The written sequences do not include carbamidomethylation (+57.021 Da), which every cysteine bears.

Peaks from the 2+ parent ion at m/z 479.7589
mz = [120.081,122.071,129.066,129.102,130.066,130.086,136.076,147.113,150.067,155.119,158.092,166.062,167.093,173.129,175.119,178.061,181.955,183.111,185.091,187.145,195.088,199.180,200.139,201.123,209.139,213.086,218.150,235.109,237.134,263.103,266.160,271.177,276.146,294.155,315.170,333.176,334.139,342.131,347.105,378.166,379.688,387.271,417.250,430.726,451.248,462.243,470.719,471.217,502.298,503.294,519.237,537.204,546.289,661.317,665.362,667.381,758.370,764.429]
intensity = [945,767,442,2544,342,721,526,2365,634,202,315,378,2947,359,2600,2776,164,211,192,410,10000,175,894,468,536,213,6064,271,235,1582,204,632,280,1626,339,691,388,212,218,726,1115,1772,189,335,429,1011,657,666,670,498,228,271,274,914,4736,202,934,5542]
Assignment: GHVYDVIR [0.99]
Modified residues: none
Elemental formula: C43H67N13O12
Calculated mass: 957.5032 Da
Error: +0.0 ppm
Bond coverage: 6 of 7
Stretches of unproven order: V6-I7
Marked peaks: 136.076 -> imm. Y; 158.092 -> y1-NH3; 167.093 -> a2; 175.119 -> y1; 195.088 -> b2; 209.139 -> internal-HV-CO; 237.134 -> internal-HV; 266.160 -> a3; 271.177 -> y2-NH3; 276.146 -> b3-H2O; 294.155 -> b3; 378.166 -> internal-VYD; 387.271 -> y3; 451.248 -> y7^2+; 502.298 -> y4; 665.362 -> y5; 764.429 -> y6

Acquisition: The protease here was trypsin. Data acquired on Q Exactive HF.